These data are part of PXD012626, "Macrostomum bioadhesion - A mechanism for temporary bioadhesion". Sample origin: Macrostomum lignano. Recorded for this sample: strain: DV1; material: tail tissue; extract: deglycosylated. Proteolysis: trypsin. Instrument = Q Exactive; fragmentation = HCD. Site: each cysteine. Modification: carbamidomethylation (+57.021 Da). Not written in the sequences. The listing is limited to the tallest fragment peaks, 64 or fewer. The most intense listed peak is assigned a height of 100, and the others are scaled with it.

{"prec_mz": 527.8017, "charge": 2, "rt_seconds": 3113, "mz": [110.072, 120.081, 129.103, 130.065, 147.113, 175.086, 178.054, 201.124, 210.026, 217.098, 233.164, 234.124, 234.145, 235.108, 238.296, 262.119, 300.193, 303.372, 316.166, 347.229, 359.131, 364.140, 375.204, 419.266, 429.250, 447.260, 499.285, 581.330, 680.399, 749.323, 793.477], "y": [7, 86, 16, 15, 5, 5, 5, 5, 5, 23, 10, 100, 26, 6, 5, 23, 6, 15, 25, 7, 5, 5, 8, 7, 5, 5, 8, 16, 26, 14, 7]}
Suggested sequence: NFIVSFISK [99%]
PTMs: none; Calculated mass: 1053.5859 Da; Error: +2.8 ppm; Explained intensity: 73%; Cleavages seen: 6 of 8; Measured neutral mass: 1053.589 Da
Matched peaks: 120.081 imm(F), 129.103 y1-H2O, 147.113 y1, 201.124 int. IS, 217.098 int. SF-H2O, 234.124 a2, 234.145 y2, 235.108 int. SF, 262.119 b2, 300.193 int. IVS, 347.229 y3, 375.204 b3, 447.260 int. FIVS, 581.330 y5, 680.399 y6, 793.477 y7